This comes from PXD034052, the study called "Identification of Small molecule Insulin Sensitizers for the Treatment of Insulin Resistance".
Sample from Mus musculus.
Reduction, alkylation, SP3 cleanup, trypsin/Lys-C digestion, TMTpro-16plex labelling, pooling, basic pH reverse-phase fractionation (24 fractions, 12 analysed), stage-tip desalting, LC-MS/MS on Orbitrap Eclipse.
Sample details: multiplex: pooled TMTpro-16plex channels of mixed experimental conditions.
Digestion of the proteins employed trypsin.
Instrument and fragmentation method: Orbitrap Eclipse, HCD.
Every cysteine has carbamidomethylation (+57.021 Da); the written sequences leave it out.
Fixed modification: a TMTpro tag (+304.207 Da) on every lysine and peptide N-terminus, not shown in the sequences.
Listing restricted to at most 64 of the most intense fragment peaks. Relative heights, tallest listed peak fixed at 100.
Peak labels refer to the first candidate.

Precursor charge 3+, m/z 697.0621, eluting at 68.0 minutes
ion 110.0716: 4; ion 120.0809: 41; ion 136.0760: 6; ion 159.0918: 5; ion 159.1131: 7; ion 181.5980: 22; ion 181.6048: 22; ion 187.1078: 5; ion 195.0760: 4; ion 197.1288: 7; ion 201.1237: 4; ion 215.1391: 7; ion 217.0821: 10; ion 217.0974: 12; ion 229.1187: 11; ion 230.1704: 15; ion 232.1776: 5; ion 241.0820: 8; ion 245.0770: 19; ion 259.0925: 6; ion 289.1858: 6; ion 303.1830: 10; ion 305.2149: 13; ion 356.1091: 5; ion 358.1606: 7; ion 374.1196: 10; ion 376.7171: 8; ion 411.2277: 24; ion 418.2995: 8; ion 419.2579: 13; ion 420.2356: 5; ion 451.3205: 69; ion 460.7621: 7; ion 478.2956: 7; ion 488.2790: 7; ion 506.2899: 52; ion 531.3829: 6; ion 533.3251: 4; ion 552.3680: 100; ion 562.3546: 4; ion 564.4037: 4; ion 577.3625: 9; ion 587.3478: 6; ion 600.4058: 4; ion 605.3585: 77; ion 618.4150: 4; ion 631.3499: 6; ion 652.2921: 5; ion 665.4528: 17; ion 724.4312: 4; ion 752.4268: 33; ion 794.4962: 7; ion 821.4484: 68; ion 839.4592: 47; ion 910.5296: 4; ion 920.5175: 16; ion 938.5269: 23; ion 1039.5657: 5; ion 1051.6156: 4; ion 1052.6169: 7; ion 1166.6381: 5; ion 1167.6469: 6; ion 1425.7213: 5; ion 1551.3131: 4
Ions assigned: 451.3205 [y1 +K]; 552.3680 [y2 +T]; 665.4528 [y3 +I]; 794.4962 [y4 +E]; 419.2579 [b1 +N]; 506.2899 [b2 +S]; 605.3585 [b3 +V]; 752.4268 [b4 +F]; 839.4592 [b5 +S]; 938.5269 [b6 +V]; 1051.6156 [b7 +L]; 1166.6381 [b8 +D]; 488.2790 [b2-H2O]; 587.3478 [b3-H2O]; 821.4484 [b5-H2O]; 920.5175 [b6-H2O]; 478.2956 [a2]; 577.3625 [a3]; 724.4312 [a4]; 910.5296 [a6]; 159.1131 [internal-SV-CO]; 187.1078 [internal-SV]; 197.1288 [internal-IT-H2O]; 201.1237 [internal-LD-CO]; 215.1391 [internal-IT]; 217.0821 [internal-DE-CO]; 229.1187 [internal-LD]; 241.0820 [internal-EE-H2O]; 245.0770 [internal-DE]; 259.0925 [internal-EE]; 356.1091 [internal-DEE-H2O]; 358.1606 [internal-LDE]; 374.1196 [internal-DEE]; 120.0809 [immonium F]; 305.2149 [intact tag]; 1167.6469 [b8 iso1]
Peptide matches:
#1 NSVFSVLDEEITK (0.99)
Modifications: only the fixed ones
Elemental formula: C81[13C]14H155N17[15N]4O30
Theoretical neutral mass: 2088.1600 Da
Mass error: +2.1 ppm
Share of listed intensity explained: 77%
Backbone bonds with an ion: 12 of 12
From protein: Microtubule-actin cross-linking factor 1, isoforms 1/2/3/4 (Macf1, Q9QXZ0)
Taxon: Mus musculus